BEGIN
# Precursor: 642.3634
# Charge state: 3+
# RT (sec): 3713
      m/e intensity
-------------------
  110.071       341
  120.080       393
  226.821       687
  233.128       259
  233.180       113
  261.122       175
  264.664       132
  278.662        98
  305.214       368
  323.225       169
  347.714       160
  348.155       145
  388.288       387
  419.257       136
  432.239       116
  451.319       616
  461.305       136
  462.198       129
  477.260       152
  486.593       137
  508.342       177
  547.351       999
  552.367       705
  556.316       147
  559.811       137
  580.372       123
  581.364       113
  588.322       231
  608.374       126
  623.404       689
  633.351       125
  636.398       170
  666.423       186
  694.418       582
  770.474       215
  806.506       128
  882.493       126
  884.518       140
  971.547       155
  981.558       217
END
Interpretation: NK[TMTpro]FPYSNFATK[TMTpro] [99%]
Molecular formula: C78[13C]14H139N17[15N]4O23
Error: -1.0 ppm
Share of listed intensity explained: 57%
Cleavages seen: 8 of 10
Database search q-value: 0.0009
Protein match: Competence protein ComL (comL, Q6MRG1)
Residues: 58-68
Neutral mass: 1924.068 Da
Order taken from the database: N1-K2, P4-Y5
Labelled peaks: 120.080: immonium F, 233.128: int(PY-CO), 261.122: int(PY), 305.214: whole tag, 347.714: b(3)^2, 348.155: int(PYS), 451.319: y(1), 462.198: int(PYSN), 547.351: b(2), 552.367: y(2), 623.404: y(3), 666.423: a(3), 694.418: b(3), 770.474: y(4), 884.518: y(5), 971.547: y(6)

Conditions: The peptides result from digestion with trypsin. Recorded on Orbitrap Fusion Lumos.